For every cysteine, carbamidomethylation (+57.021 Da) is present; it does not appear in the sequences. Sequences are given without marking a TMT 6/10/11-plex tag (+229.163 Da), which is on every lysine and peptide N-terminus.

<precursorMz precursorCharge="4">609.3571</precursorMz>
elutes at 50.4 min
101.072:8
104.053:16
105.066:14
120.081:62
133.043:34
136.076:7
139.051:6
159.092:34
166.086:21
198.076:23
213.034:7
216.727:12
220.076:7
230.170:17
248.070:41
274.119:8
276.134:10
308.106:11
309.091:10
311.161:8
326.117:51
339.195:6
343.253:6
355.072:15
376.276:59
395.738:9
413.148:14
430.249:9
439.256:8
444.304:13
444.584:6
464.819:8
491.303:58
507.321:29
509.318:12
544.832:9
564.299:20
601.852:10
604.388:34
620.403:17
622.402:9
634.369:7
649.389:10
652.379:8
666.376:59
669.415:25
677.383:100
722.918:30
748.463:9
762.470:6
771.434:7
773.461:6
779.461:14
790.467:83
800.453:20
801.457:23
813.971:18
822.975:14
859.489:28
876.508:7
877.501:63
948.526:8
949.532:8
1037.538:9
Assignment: ILDKCNEIISWLDK (confidence 99%)
Mods: only the fixed ones
Calculated mass: 2433.3910 Da
Intensity explained: 46%
Precursor neutral mass: 2433.399 Da
Order taken from the database: L2-K4
Fragment ions: 790.47: y4, 877.50: y5, 376.28: y1, 666.38: b7(2+), 491.30: y2, 133.04: Imm-C(cam), 159.09: Imm-W, 604.39: y3, 722.92: b8(2+), 859.49: y5-H2O, 813.97: b10-H2O(2+), 230.17: tag ion, 779.46: b9(2+), 822.98: b10(2+), 601.85: b6(2+), 395.74: y4(2+), 430.25: y5-H2O(2+), 544.83: b5(2+), 439.26: y5(2+), 274.12: internal SW, 464.82: b4(2+), 343.25: b1

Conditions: Sampled organism(s): Rattus norvegicus. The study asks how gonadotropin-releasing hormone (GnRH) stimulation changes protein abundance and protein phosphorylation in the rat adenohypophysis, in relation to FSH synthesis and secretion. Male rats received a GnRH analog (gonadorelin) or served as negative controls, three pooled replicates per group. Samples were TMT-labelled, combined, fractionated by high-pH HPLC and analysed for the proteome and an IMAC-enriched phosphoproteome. Conditions of this sample: material: adenohypophysis; multiplexed conditions: negative control and GnRH (gonadorelin) treated. Digest: trypsin. Which instrument and fragmentation? Q Exactive HF and HCD.